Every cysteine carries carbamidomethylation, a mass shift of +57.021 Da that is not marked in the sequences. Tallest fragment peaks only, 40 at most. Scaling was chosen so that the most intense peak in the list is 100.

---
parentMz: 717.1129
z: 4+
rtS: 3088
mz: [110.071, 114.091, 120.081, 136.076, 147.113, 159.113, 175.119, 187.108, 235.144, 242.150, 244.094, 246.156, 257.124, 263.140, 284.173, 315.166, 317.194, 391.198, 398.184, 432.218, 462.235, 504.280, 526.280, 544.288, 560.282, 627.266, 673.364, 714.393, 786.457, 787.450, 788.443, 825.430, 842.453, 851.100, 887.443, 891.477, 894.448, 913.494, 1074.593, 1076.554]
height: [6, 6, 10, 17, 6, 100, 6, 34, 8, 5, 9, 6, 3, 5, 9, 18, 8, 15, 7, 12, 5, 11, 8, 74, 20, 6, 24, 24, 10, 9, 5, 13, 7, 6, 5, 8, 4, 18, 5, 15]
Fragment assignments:
- 147.11: y1
- 284.17: y2
- 544.29: y4
- 714.39: y6
- 842.45: y7
- 913.49: y8
- 1076.55: y9
- 187.11: b2
- 315.17: b3
- 462.24: b4
- 526.28: y4-H2O
- 825.43: y7-NH3
- 159.11: a2
- 242.15: int IQ
- 257.12: int QQ
- 398.18: int PYH
- 110.07: immonium H
- 120.08: immonium F
- 136.08: immonium Y
Possible sequences:
1. SVQFLIQHGFNFNQQYAQGIPYHK isolated at M+1, probability 90%
Modified residues: none; Molecular formula: C134H190N36O35; Bonds covered: 10 of 23

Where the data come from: Species: Homo sapiens. Protease for the digest: trypsin. The method of fragmentation was HCD.